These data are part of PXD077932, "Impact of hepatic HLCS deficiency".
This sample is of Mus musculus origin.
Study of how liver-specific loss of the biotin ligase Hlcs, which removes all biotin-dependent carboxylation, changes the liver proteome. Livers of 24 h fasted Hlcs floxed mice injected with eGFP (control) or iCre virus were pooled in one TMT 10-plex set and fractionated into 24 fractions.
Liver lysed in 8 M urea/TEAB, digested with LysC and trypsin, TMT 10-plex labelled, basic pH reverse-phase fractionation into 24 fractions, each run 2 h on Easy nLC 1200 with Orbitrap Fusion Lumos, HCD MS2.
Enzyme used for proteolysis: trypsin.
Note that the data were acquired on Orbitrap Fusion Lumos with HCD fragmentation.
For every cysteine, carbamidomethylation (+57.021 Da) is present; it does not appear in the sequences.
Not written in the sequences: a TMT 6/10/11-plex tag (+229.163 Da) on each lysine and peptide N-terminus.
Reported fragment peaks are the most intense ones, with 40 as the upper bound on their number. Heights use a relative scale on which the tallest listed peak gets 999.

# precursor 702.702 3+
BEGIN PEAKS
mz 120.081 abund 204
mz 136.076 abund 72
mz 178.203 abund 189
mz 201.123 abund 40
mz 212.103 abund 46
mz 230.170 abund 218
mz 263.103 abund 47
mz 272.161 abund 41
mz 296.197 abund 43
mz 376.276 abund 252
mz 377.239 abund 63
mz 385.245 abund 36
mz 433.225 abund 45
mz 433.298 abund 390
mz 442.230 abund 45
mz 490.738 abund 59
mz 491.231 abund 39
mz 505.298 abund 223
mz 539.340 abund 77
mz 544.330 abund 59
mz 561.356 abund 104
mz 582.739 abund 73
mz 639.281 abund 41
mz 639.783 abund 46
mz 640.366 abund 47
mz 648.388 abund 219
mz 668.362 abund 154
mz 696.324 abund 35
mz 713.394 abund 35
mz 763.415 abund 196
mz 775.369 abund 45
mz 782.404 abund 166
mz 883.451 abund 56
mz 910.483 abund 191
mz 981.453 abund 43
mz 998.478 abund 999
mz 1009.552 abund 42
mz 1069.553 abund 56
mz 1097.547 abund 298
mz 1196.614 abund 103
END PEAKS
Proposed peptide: FQYNTDVVFDSQGK [confident, 99%]
Elemental formula: C90[13C]8H146N20[15N]2O29
Calculated mass: 2105.0835 Da
Matched intensity: 82%
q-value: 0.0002
Source protein: Pantetheinase (Vnn1, Q9Z0K8)
Position in protein: 160-173
Taxon: Mus musculus
Identified fragments:
* 376.276 = y1
* 433.298 = y2
* 561.356 = y3
* 648.388 = y4
* 763.415 = y5
* 910.483 = y6
* 1009.552 = y7
* 377.239 = b1
* 505.298 = b2
* 668.362 = b3
* 782.404 = b4
* 883.451 = b5
* 998.478 = b6
* 1097.547 = b7
* 1196.614 = b8
* 544.330 = y3-NH3
* 981.453 = b6-NH3
* 640.366 = a3
* 1069.553 = a7
* 263.103 = internal FD
* 120.081 = F immonium
* 136.076 = Y immonium
* 230.170 = tag ion